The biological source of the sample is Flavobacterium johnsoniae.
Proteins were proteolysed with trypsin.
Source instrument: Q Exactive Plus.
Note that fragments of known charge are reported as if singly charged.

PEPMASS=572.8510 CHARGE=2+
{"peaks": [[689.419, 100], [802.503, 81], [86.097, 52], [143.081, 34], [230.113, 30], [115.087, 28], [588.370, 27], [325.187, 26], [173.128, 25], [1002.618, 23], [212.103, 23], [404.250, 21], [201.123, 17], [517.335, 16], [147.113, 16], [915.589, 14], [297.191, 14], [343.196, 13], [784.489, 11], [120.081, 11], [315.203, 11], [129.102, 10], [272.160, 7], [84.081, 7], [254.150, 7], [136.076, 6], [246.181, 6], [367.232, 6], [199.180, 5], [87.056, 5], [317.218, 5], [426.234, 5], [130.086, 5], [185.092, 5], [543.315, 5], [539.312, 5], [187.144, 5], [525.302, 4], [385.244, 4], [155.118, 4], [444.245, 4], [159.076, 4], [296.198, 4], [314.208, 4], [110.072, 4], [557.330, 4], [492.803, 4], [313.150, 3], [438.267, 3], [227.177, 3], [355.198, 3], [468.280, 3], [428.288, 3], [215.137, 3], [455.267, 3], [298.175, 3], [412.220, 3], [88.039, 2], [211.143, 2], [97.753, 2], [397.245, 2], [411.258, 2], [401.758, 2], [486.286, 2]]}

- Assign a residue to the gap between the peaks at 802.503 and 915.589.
  Peak-to-peak difference 113.086; matches leucine or isoleucine (L/I), residue mass 113.084.

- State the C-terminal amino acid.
  That is lysine (K).

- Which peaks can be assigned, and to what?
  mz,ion
147.113,y1 +K
246.181,y2 +V
317.218,y3 +A
404.250,y4 +S
517.335,y5 +I
588.370,y6 +A
689.419,y7 +T
802.503,y8 +L
401.758,y8^2+
915.589,y9 +L
1002.618,y10 +S
143.081,b2 +AA
230.113,b3 +S
343.196,b4 +L
557.330,b6 +LT
129.102,y1-H2O
130.086,y1-NH3
784.489,y8-H2O
492.803,y10-H2O^2+
212.103,b3-H2O
325.187,b4-H2O
438.267,b5-H2O
115.087,a2
315.203,a4
159.076,internal-AS
173.128,internal-SL-CO
187.144,internal-LT-CO
199.180,internal-LL-CO
201.123,internal-SL
215.137,internal-LT
227.177,internal-LL
254.150,internal-ASL-H2O
272.160,internal-ASL
296.198,internal-SLL-H2O
314.208,internal-SLL
385.244,internal-ASLL
84.081,imm K-NH3
86.097,imm L/I

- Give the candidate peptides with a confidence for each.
  - AASLLTAISAVK 0.99

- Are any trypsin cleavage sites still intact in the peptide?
  There are none.

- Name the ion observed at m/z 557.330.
  That peak, m/z 557.330, is b6: the first 6 residues (AASLLT), charge 1+.

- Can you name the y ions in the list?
  y1, y2, y3, y4, y5, y6, y7, y8, y9 and y10.